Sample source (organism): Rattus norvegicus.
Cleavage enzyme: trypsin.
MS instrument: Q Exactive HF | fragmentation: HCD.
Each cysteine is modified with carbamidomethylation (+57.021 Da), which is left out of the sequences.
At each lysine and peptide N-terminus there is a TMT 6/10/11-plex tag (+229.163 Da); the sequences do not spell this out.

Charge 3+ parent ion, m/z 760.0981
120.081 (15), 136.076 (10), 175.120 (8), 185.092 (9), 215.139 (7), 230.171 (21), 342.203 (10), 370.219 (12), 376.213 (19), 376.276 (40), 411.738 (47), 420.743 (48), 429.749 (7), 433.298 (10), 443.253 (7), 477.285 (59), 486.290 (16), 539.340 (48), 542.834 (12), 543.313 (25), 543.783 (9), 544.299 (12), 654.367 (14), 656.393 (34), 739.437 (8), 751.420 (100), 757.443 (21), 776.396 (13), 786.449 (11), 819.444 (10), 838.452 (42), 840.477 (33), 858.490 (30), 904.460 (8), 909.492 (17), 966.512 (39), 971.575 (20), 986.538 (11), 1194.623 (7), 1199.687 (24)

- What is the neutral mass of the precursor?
  2277.272 Da; that is (m/z − 1.00728) times 3.

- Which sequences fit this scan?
  * NAGALTTLLDLGASPDYK	99%

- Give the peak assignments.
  {"376.276": "y1", "539.340": "y2", "654.367": "y3", "751.420": "y4", "376.213": "y4^2", "838.452": "y5", "909.492": "y6", "966.512": "y7", "1194.623": "y9", "543.313": "b4", "656.393": "b5", "757.443": "b6", "858.490": "b7", "971.575": "b8", "1199.687": "b10", "739.437": "b6-H2O", "840.477": "b7-H2O", "185.092": "internal-SP", "215.139": "internal-LT", "342.203": "internal-LLD", "443.253": "internal-TLLD", "136.076": "imm(Y)", "230.171": "whole tag"}

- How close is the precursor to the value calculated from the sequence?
  That is an error of +4.5 ppm, since the calculated m/z is 760.0947.

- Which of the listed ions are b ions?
  b4, b5, b6, b7, b8 and b10.

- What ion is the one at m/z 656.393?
  m/z 656.393 is due to b5, that is, the first 5 residues (NAGAL), charge 1+.

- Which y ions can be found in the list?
  y1, y2, y3, y4, y5, y6, y7 and y9.